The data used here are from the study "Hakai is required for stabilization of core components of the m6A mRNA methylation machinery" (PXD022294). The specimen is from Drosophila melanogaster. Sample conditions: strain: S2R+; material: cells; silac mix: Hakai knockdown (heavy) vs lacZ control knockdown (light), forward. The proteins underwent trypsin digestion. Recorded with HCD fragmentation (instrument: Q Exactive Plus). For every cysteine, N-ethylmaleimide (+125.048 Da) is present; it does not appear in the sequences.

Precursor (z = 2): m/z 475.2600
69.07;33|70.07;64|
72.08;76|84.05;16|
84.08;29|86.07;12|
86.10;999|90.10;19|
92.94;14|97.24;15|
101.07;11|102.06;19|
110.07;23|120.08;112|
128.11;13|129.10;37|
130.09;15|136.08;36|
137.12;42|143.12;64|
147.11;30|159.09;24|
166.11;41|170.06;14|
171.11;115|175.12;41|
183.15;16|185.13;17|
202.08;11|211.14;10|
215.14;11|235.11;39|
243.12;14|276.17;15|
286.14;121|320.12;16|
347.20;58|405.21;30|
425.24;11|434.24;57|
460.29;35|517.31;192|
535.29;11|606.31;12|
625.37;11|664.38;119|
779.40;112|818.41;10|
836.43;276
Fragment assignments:
y1	175.12
y2	276.17
y3	347.20
y4	460.29
y5	517.31
y6	664.38
y7	779.40
y8	836.43
b2	171.11
b3	286.14
y8-H2O	818.41
a2	143.12
internal-LA	185.13
internal-GDF	320.12
imm. L/I	86.10
imm. F	120.08
Assignment: IGDFGLATR
Confidence: firm, 99%
Not ruled out: n/a
Modifications: none
Monoisotopic mass: 948.5029 Da
Explained intensity: 74%
Bonds covered: 8 of 8
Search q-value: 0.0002
Protein match: Serine/threonine-protein kinase polo (polo, P52304)
Protein's organism: Drosophila melanogaster
Order not fixed by the main ion series: none